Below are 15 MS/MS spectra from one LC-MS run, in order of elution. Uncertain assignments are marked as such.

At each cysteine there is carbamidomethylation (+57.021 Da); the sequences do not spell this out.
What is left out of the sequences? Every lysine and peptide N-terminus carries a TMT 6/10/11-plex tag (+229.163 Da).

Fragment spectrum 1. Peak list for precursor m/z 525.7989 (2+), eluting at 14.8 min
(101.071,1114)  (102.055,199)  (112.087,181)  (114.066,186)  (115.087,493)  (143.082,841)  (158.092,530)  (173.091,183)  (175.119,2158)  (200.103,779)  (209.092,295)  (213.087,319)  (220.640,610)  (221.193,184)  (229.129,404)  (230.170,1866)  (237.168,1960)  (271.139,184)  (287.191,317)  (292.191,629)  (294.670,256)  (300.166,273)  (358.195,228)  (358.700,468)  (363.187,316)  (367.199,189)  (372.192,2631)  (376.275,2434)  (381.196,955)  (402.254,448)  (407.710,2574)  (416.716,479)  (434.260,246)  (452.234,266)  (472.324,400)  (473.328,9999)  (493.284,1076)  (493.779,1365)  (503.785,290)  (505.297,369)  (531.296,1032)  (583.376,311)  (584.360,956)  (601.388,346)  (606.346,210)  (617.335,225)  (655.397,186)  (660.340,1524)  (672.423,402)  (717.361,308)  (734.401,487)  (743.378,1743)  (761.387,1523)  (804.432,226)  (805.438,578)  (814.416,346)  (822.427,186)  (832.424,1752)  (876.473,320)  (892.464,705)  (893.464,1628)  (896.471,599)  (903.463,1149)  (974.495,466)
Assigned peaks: 175.12 [y1], 617.34 [y6], 287.19 [b1], 434.26 [b2], 505.30 [b3], 606.35 [b4], 734.40 [b5], 805.44 [b6], 876.47 [b7], 158.09 [y1-NH3], 229.13 [y2-NH3], 300.17 [y3-NH3], 101.07 [imm(Q)], 112.09 [imm(R-NH3)], 230.17 [tag ion]
Top candidate: GFATQAAR - fairly confident
Calculated monoisotopic mass: 1049.5821 Da
Intensity explained: 17%

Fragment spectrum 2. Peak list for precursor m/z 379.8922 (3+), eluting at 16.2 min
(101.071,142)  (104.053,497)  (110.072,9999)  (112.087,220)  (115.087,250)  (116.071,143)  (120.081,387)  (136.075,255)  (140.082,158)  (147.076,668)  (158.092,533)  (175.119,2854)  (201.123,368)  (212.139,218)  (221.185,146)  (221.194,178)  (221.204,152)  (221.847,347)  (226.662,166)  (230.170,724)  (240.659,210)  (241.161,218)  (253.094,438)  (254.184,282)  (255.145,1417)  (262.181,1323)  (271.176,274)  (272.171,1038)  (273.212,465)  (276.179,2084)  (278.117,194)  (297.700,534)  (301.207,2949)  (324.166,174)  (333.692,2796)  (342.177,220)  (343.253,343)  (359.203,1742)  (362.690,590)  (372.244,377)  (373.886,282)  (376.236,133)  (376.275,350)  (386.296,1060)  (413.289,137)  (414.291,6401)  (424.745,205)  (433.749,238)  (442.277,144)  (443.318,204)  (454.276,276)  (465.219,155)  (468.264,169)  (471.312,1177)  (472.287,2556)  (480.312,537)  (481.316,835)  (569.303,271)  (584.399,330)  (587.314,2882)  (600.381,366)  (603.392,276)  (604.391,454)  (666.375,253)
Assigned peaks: 175.12 [y1], 272.17 [y2], 359.20 [y3], 472.29 [y4], 587.31 [y5], 362.69 [y6 2+], 301.21 [b1], 414.29 [b2], 276.18 [b3 2+], 666.38 [b4], 333.69 [b4 2+], 433.75 [b6 2+], 158.09 [y1-NH3], 255.15 [y2-NH3], 342.18 [y3-NH3], 454.28 [y4-H2O], 569.30 [y5-H2O], 424.75 [b6-H2O 2+], 273.21 [a1], 386.30 [a2], 373.89 [precursor-H2O 3+], 201.12 [int. LS], 253.09 [int. HD], 110.07 [imm(H)], 112.09 [imm(R-NH3)], 230.17 [tag ion]
Top candidate: AIHDLSPR - confident
Calculated monoisotopic mass: 1136.6505 Da
Intensity explained: 77%

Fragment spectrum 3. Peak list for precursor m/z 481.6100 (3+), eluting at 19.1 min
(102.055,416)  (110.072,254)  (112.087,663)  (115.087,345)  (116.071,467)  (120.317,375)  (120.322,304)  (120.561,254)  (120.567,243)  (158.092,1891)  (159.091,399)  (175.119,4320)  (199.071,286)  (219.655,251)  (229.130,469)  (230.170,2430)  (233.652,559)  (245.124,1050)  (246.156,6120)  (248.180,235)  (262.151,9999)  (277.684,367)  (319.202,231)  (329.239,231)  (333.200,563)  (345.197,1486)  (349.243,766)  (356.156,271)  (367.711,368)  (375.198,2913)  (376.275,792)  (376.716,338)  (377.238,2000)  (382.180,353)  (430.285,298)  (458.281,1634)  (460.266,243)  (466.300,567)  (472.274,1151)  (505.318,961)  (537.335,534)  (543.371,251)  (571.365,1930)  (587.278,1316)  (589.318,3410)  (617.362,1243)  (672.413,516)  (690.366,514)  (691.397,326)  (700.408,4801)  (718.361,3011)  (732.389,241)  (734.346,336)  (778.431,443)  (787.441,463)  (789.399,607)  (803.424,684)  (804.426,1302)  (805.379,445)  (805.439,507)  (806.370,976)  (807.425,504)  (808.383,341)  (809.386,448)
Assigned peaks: 376.28 [y1], 505.32 [y2], 691.40 [y3], 778.43 [y4], 329.24 [b1], 466.30 [b2], 233.65 [b2 2+], 537.34 [b3], 333.20 [b4 2+], 376.72 [b5 2+], 367.71 [b5-H2O 2+], 102.06 [imm(E)], 110.07 [imm(H)], 159.09 [imm(W)], 230.17 [tag ion]
Top candidate: VHAQSWEK - fairly confident
Calculated monoisotopic mass: 1441.8083 Da
Intensity explained: 13%

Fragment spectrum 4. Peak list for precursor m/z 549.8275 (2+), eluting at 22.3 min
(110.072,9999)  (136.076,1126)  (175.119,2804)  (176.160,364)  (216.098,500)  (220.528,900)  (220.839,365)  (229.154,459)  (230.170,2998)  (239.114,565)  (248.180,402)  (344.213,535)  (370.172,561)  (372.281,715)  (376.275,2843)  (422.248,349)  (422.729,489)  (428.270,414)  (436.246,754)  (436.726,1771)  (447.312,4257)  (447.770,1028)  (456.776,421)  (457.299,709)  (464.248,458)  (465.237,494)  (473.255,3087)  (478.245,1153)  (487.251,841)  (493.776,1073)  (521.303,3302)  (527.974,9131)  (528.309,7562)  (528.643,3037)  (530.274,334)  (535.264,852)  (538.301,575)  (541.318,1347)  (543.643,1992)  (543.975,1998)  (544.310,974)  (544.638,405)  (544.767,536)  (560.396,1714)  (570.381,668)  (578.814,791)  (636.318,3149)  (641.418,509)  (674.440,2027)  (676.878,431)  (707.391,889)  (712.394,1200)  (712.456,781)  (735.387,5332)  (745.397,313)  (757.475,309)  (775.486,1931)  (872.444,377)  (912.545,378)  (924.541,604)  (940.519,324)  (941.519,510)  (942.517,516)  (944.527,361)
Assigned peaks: 175.12 [y1], 344.21 [b1], 457.30 [b2], 570.38 [b3], 641.42 [b4], 712.46 [b5], 924.54 [b7], 370.17 [y3-NH3], 541.32 [precursor-NH3 2+], 230.17 [tag ion]
Top candidate: NIIAAPDR - fairly confident
Calculated monoisotopic mass: 1097.6396 Da
Intensity explained: 12%
Another precursor seems to contribute: QDYVHTNLAK, 3+, precursor 549.65. Ions: 376.28 [y1], 447.31 [y2], 473.26 [b2], 560.40 [y3], 636.32 [b3], 674.44 [y4], 735.39 [b4], 775.49 [y5], 872.44 [b5], 912.55 [y6]

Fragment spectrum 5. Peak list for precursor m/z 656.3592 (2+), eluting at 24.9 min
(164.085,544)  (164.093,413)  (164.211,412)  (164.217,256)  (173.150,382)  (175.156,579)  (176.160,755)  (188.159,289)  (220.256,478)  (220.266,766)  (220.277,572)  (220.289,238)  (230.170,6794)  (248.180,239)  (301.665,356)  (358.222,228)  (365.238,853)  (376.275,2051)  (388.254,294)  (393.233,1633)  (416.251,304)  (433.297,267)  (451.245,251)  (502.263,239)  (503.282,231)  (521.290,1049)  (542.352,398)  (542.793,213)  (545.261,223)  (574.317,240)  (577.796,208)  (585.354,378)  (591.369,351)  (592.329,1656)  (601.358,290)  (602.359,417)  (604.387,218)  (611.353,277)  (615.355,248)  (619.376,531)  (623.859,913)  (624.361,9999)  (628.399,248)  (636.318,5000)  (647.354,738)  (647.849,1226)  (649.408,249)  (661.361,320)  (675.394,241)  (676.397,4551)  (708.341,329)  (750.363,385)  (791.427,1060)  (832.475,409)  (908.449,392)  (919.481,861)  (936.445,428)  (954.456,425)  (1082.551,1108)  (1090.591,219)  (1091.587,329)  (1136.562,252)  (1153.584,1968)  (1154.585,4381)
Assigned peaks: 376.28 [y1], 619.38 [y3], 676.40 [y4], 791.43 [y5], 919.48 [y6], 393.23 [b1], 521.29 [b2], 636.32 [b3], 750.36 [b5], 936.45 [b6], 503.28 [b2-H2O], 365.24 [a1], 908.45 [a6], 647.35 [precursor-H2O 2+], 647.85 [precursor-NH3 2+], 230.17 [tag ion]
Top candidate: YQDGGWK - confident
Calculated monoisotopic mass: 1310.7025 Da
Intensity explained: 45%

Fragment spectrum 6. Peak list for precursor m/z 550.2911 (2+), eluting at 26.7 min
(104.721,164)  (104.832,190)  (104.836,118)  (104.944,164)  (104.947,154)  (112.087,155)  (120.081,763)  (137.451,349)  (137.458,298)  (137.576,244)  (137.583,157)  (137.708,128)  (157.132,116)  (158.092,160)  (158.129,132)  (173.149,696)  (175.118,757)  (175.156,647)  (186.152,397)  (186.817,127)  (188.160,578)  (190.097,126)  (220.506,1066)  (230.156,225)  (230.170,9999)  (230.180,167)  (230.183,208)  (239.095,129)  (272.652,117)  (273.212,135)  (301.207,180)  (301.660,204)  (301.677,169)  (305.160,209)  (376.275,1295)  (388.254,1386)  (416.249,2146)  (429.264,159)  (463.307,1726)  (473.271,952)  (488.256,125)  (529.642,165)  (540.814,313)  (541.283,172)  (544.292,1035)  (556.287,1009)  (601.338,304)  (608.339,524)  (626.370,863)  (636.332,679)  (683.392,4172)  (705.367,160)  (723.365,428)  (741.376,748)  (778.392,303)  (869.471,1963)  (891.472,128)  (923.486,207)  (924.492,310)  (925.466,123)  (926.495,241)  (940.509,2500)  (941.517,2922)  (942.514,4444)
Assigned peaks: 175.12 [y1], 556.29 [y4], 301.21 [b1], 429.26 [b2], 544.29 [b3], 778.39 [b5], 925.47 [b6], 158.09 [y1-NH3], 305.16 [y2-NH3], 273.21 [a1], 541.28 [precursor-H2O 2+], 112.09 [imm(R-NH3)], 120.08 [imm(F)], 230.17 [tag ion]
Top candidate: AQDFSFR - fairly confident
Calculated monoisotopic mass: 1098.5661 Da
Intensity explained: 30%

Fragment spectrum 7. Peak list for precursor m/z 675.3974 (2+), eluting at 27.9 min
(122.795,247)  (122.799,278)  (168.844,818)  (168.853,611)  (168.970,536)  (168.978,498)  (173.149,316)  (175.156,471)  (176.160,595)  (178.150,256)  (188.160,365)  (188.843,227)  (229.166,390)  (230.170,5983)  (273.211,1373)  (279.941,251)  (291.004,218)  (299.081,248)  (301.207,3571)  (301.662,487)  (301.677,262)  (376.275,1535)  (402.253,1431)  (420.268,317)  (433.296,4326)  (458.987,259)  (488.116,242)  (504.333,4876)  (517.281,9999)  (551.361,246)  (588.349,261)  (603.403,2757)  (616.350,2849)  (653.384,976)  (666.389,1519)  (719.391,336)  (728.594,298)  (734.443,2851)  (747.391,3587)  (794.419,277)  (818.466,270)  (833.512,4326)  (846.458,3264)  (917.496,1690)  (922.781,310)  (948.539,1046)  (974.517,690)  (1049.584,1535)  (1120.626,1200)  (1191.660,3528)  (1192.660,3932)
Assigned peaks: 376.28 [y1], 433.30 [y2], 504.33 [y3], 603.40 [y4], 734.44 [y5], 833.51 [y6], 948.54 [y7], 1049.58 [y8], 301.21 [b1], 402.25 [b2], 517.28 [b3], 616.35 [b4], 747.39 [b5], 846.46 [b6], 917.50 [b7], 974.52 [b8], 273.21 [a1], 719.39 [a5], 818.47 [a6], 666.39 [precursor-H2O 2+], 230.17 [tag ion]
Top candidate: ATDVMVAGK - confident
Calculated monoisotopic mass: 1348.7790 Da
Intensity explained: 76%

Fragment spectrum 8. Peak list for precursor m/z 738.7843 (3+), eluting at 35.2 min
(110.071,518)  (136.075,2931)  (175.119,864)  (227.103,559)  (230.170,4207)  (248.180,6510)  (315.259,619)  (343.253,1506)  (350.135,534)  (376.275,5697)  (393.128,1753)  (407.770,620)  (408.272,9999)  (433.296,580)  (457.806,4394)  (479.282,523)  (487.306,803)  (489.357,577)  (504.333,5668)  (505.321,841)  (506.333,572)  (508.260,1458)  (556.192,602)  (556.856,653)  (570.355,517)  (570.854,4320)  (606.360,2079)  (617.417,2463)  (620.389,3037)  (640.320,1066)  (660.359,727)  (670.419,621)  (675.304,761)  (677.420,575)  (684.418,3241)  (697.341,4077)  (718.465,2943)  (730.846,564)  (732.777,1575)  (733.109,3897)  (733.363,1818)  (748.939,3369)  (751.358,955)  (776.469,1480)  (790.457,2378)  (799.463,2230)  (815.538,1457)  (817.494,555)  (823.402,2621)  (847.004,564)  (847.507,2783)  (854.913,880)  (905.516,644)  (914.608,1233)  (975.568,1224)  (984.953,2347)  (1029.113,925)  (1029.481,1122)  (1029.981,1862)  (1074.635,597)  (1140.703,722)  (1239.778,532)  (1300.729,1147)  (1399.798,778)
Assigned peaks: 376.28 [y1], 504.33 [y2], 617.42 [y3], 718.47 [y4], 847.51 [y5], 975.57 [y6], 1074.64 [y7], 1300.73 [y9], 1399.80 [y10], 343.25 [b1], 815.54 [b3], 408.27 [b3 2+], 914.61 [b4], 457.81 [b4 2+], 506.33 [b5 2+], 1140.70 [b6], 570.85 [b6 2+], 1239.78 [b7], 620.39 [b7 2+], 684.42 [b8 2+], 748.94 [b9 2+], 799.46 [b10 2+], 487.31 [y2-NH3], 479.28 [y6-H2O 2+], 790.46 [b10-H2O 2+], 847.00 [b11-H2O 2+], 315.26 [a1], 732.78 [precursor-H2O 3+], 733.11 [precursor-NH3 3+], 227.10 [int. PE], 230.17 [tag ion]
Top candidate: IKDVPEVQETIQK - confident
Calculated monoisotopic mass: 2213.3240 Da
Intensity explained: 63%

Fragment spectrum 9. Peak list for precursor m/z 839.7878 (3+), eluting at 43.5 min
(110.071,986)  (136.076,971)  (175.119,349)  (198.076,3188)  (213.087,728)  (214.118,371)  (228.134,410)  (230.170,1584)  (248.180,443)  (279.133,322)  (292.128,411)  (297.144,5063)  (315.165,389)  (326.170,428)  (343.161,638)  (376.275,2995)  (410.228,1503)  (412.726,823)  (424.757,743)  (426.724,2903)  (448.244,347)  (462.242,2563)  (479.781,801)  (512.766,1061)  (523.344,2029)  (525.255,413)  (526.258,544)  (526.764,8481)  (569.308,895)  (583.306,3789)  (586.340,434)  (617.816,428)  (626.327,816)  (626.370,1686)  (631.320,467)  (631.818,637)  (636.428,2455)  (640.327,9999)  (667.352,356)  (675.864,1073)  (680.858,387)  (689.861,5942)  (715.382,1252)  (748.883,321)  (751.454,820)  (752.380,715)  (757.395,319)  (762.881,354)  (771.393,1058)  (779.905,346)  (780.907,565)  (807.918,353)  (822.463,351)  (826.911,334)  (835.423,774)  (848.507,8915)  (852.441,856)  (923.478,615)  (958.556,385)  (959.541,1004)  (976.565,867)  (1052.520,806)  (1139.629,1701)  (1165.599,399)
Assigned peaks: 376.28 [y1], 523.34 [y2], 636.43 [y3], 751.45 [y4], 848.51 [y5], 424.76 [y5 2+], 976.57 [y6], 1139.63 [y7], 586.34 [b3], 715.38 [b4], 852.44 [b5], 426.72 [b5 2+], 923.48 [b6], 462.24 [b6 2+], 1052.52 [b7], 526.76 [b7 2+], 1165.60 [b8], 583.31 [b8 2+], 640.33 [b9 2+], 689.86 [b10 2+], 771.39 [b11 2+], 835.42 [b12 2+], 958.56 [y6-H2O], 959.54 [y6-NH3], 479.78 [y6-H2O 2+], 569.31 [b3-NH3], 631.32 [b9-H2O 2+], 631.82 [b9-NH3 2+], 680.86 [b10-H2O 2+], 762.88 [b11-NH3 2+], 826.91 [b12-NH3 2+], 213.09 [int. PD], 214.12 [int. NV], 228.13 [int. IN], 292.13 [int. YQ], 326.17 [int. PDL], 110.07 [imm(H)], 136.08 [imm(Y)], 230.17 [tag ion]
Top candidate: DLQEHAEINVYQPDLFK - confident
Calculated monoisotopic mass: 2516.3317 Da
Intensity explained: 76%

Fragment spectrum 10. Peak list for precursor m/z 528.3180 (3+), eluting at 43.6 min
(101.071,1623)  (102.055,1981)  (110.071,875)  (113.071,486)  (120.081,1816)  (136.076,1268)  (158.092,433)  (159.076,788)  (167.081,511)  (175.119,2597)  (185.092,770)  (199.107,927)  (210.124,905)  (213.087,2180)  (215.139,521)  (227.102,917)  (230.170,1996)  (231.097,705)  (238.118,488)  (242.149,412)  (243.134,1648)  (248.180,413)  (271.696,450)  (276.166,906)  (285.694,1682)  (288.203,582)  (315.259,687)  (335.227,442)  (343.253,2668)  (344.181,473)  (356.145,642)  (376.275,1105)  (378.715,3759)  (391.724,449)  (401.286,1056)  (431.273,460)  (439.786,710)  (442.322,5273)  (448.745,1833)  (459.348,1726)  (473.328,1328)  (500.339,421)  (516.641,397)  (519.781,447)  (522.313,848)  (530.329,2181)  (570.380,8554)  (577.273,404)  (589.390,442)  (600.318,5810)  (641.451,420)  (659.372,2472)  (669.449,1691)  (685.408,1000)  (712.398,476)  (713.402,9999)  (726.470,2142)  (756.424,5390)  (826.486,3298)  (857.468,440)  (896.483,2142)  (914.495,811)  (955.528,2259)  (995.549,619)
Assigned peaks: 175.12 [y1], 288.20 [y2], 401.29 [y3], 530.33 [y4], 659.37 [y5], 756.42 [y6], 378.72 [y6 2+], 857.47 [y7], 914.50 [y8], 343.25 [b1], 442.32 [b2], 570.38 [b3], 669.45 [b4], 726.47 [b5], 158.09 [y1-NH3], 896.48 [y8-H2O], 448.75 [y8-H2O 2+], 995.55 [y9-H2O], 315.26 [a1], 641.45 [a4], 522.31 [precursor-H2O 3+], 159.08 [int. GT], 199.11 [int. TP], 215.14 [int. EI-CO], 227.10 [int. PE], 243.13 [int. EI], 356.15 [int. PEE], 101.07 [imm(Q)], 102.06 [imm(E)], 230.17 [tag ion]
Top candidate: IVQVGTPEEILR - confident
Calculated monoisotopic mass: 1581.9293 Da
Intensity explained: 56%

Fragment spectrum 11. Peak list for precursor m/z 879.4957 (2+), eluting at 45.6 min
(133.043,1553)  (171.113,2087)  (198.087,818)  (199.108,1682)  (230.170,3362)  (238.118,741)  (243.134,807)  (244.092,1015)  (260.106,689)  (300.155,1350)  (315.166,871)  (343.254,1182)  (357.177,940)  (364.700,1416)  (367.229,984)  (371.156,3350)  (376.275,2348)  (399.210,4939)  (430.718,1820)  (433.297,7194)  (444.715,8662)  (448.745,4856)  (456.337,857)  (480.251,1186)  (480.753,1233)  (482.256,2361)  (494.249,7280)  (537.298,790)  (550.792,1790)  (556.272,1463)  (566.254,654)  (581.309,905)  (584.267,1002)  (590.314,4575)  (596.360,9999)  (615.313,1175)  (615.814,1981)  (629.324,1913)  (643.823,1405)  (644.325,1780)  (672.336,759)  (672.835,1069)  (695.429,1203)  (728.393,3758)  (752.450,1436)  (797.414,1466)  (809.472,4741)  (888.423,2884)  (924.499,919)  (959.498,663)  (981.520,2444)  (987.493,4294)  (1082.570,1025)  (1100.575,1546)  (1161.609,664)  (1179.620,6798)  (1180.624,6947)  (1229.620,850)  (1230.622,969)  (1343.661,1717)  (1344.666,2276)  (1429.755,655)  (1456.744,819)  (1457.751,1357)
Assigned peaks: 343.25 [b1], 456.34 [b2], 230.17 [tag ion]
Top candidate: LLMSGGILSPEQQR - tentative; else GNENIETLVAGGVVR at M+1 - doubtful
Another precursor seems to contribute: HDFVCVIEGGLPTGDGGVYGK, 3+, precursor 879.13. Ions: 376.28 [y1], 433.30 [y2], 482.26 [b2], 596.36 [y3], 629.32 [b3], 695.43 [y4], 728.39 [b4], 752.45 [y5], 809.47 [y6], 888.42 [b5], 924.50 [y7], 981.52 [y8], 987.49 [b6], 1082.57 [y9], 1100.58 [b7], 1179.62 [y10], 1229.62 [b8], 1343.66 [b10], 1456.74 [b11]

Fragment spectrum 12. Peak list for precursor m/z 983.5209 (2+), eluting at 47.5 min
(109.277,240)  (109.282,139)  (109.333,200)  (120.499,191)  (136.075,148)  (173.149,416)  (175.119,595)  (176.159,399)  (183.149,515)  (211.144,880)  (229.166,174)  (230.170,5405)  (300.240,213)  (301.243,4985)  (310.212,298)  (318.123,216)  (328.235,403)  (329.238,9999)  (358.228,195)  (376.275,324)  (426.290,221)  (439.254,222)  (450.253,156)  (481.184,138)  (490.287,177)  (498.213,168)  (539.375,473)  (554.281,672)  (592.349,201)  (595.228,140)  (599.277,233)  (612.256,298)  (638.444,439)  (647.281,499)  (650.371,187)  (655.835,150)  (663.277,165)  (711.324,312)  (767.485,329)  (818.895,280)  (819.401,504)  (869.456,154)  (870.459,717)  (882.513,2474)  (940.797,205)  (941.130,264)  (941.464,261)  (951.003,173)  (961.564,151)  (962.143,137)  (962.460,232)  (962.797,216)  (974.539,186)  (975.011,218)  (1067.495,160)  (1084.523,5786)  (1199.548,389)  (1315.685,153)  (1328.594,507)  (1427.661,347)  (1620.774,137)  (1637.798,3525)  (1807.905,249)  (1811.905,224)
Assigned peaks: 175.12 [y1], 498.21 [y3], 612.26 [y4], 711.32 [y5], 1084.52 [y8], 1199.55 [y9], 1328.59 [y10], 1427.66 [y11], 1637.80 [y13], 819.40 [y13 2+], 329.24 [b1], 426.29 [b2], 539.38 [b3], 638.44 [b4], 767.49 [b5], 882.51 [b6], 318.12 [y2-NH3], 481.18 [y3-NH3], 595.23 [y4-NH3], 1067.50 [y8-NH3], 1620.77 [y13-NH3], 301.24 [a1], 975.01 [precursor-NH3 2+], 183.15 [int. PL-CO], 211.14 [int. PL], 310.21 [int. PLV], 439.25 [int. PLVE], 554.28 [int. PLVED], 136.08 [imm(Y)], 230.17 [tag ion]
Top candidate: VPLVEDPYIVNYCR - confident
Calculated monoisotopic mass: 1965.0233 Da
Intensity explained: 83%

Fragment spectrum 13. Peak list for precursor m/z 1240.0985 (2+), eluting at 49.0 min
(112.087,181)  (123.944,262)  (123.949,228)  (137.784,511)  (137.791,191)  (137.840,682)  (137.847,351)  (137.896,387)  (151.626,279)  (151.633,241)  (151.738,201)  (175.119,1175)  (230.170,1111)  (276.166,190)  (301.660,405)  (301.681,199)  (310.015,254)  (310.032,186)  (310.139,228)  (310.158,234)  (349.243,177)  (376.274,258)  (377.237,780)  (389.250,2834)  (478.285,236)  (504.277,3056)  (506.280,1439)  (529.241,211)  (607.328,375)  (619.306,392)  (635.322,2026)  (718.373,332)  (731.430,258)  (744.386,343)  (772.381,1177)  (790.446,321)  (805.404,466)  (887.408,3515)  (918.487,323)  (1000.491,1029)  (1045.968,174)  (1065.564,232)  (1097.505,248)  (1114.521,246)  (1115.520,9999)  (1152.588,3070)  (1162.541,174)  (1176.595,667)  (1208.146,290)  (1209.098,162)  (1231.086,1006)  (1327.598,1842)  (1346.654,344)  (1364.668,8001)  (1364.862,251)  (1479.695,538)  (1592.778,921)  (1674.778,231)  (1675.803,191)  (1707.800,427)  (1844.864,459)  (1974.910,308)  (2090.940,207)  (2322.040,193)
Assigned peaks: 175.12 [y1], 276.17 [y2], 389.25 [y3], 504.28 [y4], 619.31 [y5], 718.37 [y6], 805.40 [y7], 918.49 [y8], 1065.56 [y9], 1152.59 [y10], 1364.67 [y12], 1479.70 [y13], 1592.78 [y14], 1707.80 [y15], 1844.86 [y16], 377.24 [b1], 506.28 [b2], 635.32 [b3], 772.38 [b4], 887.41 [b5], 1000.49 [b6], 1115.52 [b7], 1327.60 [b9], 1674.78 [b12], 2090.94 [b16], 1045.97 [b16 2+], 1346.65 [y12-H2O], 1097.51 [b7-H2O], 349.24 [a1], 478.29 [a2], 607.33 [a3], 744.39 [a4], 1231.09 [precursor-H2O 2+], 112.09 [imm(R-NH3)], 230.17 [tag ion]
Top candidate: FEEHDIDPDSFLSVDDLTR - confident
Calculated monoisotopic mass: 2478.1754 Da
Intensity explained: 85%

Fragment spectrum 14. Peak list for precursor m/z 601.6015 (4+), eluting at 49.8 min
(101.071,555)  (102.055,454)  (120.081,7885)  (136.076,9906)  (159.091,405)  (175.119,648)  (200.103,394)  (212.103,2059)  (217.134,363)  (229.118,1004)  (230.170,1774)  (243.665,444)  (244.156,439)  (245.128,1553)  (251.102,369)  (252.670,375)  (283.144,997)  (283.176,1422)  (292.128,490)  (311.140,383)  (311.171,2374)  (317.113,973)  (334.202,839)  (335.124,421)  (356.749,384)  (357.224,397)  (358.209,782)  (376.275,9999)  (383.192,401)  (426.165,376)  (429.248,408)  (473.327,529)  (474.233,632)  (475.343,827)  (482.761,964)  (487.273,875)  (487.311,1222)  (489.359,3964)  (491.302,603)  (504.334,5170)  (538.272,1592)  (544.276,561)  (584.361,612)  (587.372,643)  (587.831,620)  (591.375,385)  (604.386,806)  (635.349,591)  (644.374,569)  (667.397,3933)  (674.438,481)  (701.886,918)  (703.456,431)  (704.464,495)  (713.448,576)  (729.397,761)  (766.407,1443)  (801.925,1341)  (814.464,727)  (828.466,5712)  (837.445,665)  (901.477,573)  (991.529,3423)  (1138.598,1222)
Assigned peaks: 376.28 [y1], 489.36 [y2], 482.76 [b4 2+], 587.83 [b6 2+], 644.37 [b7 2+], 701.89 [b8 2+], 766.41 [b9 2+], 801.93 [b10 2+], 837.45 [b11 2+], 901.48 [b12 2+], 101.07 [imm(Q)], 102.06 [imm(E)], 230.17 [tag ion]
Top candidate: DDM(ox)KPILDEAAQIIK - confident
Calculated monoisotopic mass: 2402.3699 Da
Intensity explained: 26%
Another precursor seems to contribute: QEILDYFYQK, 3+, precursor 602.34. Ions: 487.27 [b2], 504.33 [y2], 667.40 [y3], 814.46 [y4], 828.47 [b5], 991.53 [b6], 1138.60 [b7]

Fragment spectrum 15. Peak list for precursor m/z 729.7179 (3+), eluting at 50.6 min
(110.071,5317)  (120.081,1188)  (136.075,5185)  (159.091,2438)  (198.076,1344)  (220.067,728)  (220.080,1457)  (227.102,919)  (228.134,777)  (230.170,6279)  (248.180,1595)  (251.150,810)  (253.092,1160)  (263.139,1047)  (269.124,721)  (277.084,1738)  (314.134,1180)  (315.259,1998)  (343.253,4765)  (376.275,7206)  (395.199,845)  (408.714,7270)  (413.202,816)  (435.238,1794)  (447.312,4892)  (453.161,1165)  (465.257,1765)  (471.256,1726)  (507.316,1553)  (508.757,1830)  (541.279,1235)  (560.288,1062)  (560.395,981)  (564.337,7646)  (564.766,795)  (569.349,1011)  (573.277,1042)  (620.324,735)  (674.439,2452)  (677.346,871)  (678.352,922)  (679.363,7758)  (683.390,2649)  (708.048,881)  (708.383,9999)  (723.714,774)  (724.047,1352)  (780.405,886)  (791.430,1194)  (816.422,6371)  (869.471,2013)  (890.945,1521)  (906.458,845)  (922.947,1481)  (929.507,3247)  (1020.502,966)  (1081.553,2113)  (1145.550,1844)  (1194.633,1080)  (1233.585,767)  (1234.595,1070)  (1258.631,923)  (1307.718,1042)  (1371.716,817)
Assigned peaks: 376.28 [y1], 507.32 [y2], 564.34 [y3], 679.36 [y4], 816.42 [y5], 408.71 [y5 2+], 929.51 [y6], 465.26 [y6 2+], 922.95 [y13 2+], 343.25 [b1], 569.35 [b3], 683.39 [b4], 869.47 [b5], 1145.55 [b7], 1258.63 [b8], 1371.72 [b9], 890.95 [y13-CH4SO 2+], 1081.55 [b7-CH4SO], 1194.63 [b8-CH4SO], 1307.72 [b9-CH4SO], 315.26 [a1], 708.38 [precursor-CH4SO 3+], 723.71 [precursor-H2O 3+], 724.05 [precursor-NH3 3+], 227.10 [int. PE], 251.15 [int. LH], 253.09 [int. HD], 277.08 [int. M(ox)E], 110.07 [imm(H)], 159.09 [imm(W)], 230.17 [tag ion]
Top candidate: LPENWM(ox)EILHDGMK - confident
Calculated monoisotopic mass: 2186.1270 Da
Intensity explained: 68%

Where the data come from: The biological material was derived from Oceanidesulfovibrio marinus. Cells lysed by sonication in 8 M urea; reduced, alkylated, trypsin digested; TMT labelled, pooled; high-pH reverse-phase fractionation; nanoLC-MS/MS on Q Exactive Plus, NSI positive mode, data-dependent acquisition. Experimental condition: run type: fraction series; strain: CS1; material: cells. Cleaved with trypsin. Instrument: Q Exactive Plus (fragmentation by HCD).